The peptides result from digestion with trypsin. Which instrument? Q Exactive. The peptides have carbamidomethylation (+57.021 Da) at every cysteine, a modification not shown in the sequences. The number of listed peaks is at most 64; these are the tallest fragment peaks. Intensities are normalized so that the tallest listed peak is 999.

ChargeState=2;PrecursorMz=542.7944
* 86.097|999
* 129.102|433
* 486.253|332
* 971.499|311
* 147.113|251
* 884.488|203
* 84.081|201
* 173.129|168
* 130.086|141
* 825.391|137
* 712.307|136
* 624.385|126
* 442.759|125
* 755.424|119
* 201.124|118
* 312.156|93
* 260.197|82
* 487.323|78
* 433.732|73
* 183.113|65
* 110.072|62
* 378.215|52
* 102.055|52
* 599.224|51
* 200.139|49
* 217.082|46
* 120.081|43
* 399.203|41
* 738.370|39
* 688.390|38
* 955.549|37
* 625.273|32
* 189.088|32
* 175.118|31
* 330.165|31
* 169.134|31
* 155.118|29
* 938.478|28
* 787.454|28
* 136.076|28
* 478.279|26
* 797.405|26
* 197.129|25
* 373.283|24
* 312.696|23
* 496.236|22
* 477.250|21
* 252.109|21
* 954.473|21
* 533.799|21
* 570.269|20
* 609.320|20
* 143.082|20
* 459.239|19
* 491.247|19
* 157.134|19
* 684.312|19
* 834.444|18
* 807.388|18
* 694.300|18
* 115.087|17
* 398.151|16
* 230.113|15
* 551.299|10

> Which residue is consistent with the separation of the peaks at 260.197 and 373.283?
gap=113.086; residue=leucine or isoleucine (L/I); residue mass=113.084

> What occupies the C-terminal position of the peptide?
K = lysine.

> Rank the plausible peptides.
ISEMHNLLK
How sure: 0.99

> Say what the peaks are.
147.113,y1
260.197,y2
373.283,y3
487.323,y4
624.385,y5
312.696,y5^2+
755.424,y6
378.215,y6^2+
971.499,y8
486.253,y8^2+
201.124,b2
330.165,b3
712.307,b6
825.391,b7
938.478,b8
129.102,y1-18
130.086,y1-17
433.732,y7-18^2+
954.473,y8-17
477.250,y8-18^2+
183.113,b2-18
312.156,b3-18
694.300,b6-18
807.388,b7-18
173.129,a2
684.312,a6
189.088,internal SE-28
217.082,internal SE
252.109,internal HN
398.151,internal EMH
478.279,internal HNLL
496.236,internal MHNL
84.081,immonium K-17
86.097,immonium L/I
102.055,immonium E
110.072,immonium H

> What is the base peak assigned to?
The ion observed at m/z 86.097 is immonium L/I. It represents the immonium ion of leucine or isoleucine.

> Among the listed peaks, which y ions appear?
y1, y2, y3, y4, y5, y6 and y8.

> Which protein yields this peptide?
ANTAR domain-containing protein (F7D13_10480, A0ABX6EMT3, Methylocystis rosea), residues 44 to 52 (not unique: other genes encoding it, 1).

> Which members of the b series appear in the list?
b2, b3, b6, b7 and b8.